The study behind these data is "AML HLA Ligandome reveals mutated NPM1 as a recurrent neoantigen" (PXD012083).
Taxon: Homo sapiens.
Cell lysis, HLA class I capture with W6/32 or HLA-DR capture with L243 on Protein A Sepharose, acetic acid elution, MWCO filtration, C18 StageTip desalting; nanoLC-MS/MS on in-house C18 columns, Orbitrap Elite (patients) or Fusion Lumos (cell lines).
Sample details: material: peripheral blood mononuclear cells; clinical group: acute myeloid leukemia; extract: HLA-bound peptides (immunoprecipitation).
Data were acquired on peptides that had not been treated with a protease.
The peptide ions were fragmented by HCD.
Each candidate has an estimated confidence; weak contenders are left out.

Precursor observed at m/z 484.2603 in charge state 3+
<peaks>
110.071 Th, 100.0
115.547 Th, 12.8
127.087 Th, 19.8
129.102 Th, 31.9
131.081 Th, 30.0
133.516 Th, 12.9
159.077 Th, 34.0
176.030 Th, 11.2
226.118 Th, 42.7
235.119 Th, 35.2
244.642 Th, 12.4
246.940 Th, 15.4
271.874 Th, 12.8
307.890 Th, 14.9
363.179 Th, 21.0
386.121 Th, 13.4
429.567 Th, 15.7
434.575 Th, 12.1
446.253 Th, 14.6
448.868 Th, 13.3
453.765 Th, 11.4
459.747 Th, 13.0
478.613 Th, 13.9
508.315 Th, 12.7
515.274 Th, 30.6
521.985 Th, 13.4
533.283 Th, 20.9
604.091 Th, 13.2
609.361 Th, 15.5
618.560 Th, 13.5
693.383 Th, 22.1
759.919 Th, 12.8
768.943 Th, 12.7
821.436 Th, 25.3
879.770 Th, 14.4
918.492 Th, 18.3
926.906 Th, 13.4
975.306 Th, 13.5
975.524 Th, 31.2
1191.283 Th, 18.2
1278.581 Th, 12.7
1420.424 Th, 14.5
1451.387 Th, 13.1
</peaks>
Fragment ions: 110.071 (imm H), 226.118 (PGA internal), 235.119 (b2), 363.179 (b4), 459.747 (y8++), 515.274 (b6-H2O), 533.283 (b6), 693.383 (y6), 821.436 (y7), 918.492 (y8), 975.524 (y9)
Proposed sequence: HPGALGPQGPHRQV (probable, 90%)
Modifications: none | Monoisotopic mass: 1449.7589 Da | Backbone bonds with an ion: 6 of 13 | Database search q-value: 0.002 | Protein's organism: Homo sapiens | Neutral mass: 1449.759 Da | Order not shown by the fragments: H1-P2, G3-A4, G9-V14